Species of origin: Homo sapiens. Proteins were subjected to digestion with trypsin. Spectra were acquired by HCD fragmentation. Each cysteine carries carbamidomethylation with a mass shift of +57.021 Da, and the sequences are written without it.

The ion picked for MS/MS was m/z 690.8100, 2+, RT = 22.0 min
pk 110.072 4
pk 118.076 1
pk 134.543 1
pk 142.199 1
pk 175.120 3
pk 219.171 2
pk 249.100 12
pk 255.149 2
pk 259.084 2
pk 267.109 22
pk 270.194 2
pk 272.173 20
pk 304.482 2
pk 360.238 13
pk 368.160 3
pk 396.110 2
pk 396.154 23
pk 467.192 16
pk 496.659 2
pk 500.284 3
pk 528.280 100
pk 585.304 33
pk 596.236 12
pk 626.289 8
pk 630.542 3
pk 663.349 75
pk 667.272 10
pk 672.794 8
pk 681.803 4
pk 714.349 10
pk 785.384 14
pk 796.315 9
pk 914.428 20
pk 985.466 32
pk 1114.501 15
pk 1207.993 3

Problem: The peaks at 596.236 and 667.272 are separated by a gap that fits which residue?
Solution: They sit 71.036 apart, and that matches alanine (A) (residue mass 71.037).

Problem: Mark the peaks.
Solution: 175.12 is y1 +R, 272.17 is y2 +P, 585.30 is y5 +PSE, 714.35 is y6 +E, 785.38 is y7 +A, 914.43 is y8 +E, 985.47 is y9 +A, 1114.50 is y10 +E, 626.29 is y11++ +H, 267.11 is b2 +[+42.0106]-SH, 396.15 is b3 +E, 467.19 is b4 +A, 596.24 is b5 +E, 667.27 is b6 +A, 796.32 is b7 +E, 255.15 is y2-NH3, 249.10 is b2-H2O, 368.16 is a3, 681.80 is precursor-H2O++, 110.07 is H immonium

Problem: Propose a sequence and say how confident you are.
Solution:
1. [+42.0106]-SHEAEAEPSEPR, 99%